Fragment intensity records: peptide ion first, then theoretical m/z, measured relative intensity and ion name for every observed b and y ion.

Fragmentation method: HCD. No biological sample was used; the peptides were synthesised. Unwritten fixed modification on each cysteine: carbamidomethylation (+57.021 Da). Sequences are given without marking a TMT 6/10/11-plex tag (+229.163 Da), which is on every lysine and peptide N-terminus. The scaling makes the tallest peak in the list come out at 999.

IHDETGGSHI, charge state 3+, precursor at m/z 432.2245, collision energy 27
132.102 70 y1
240.660 569 b2 2+
269.161 200 y2
286.145 40 y6 2+
298.174 989 b3 2+
343.254 260 b1
356.193 40 y3
362.695 999 b4 2+
413.214 360 y4
441.730 100 b6 2+
470.236 719 y5
476.710 50 y9 2+
480.313 330 b2
513.756 250 b8 2+
571.283 569 y6
582.286 140 b9 2+
595.340 170 b3
700.326 130 y7
724.383 80 b4
815.353 130 y8
1026.505 70 b8

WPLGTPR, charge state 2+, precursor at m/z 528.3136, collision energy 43
175.119 348 y1
272.172 380 y2
373.219 43 y3
416.250 999 b1
430.241 119 y4
513.302 65 b2
543.325 98 y5
626.386 152 b3
640.378 934 y6
683.408 261 b4
784.456 98 b5

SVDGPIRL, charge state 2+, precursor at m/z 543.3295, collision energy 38
132.102 20 y1
288.203 30 y2
317.202 110 b1
416.271 70 b2
477.782 120 b7 2+
498.340 20 y4
531.298 999 b3
555.361 919 y5
588.319 380 b4
670.388 30 y6
685.372 20 b5
769.457 20 y7
798.456 70 b6

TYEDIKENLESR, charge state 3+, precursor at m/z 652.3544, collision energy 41
175.119 470 y1
262.151 999 y2
331.218 290 b1
391.194 60 y3
494.281 160 b2
504.278 70 y4
552.814 50 y7 2+
604.850 200 b6 2+
609.356 300 y8 2+
618.321 230 y5
623.324 190 b3
666.870 50 y9 2+
669.371 150 b7 2+
726.393 300 b8 2+
731.391 30 y10 2+
738.351 779 b4
747.363 90 y6
782.935 40 b9 2+
812.923 40 y11 2+
847.456 50 b10 2+
851.435 120 b5
890.972 120 b11 2+
1104.621 30 y7
1217.705 10 y8
1332.732 20 y9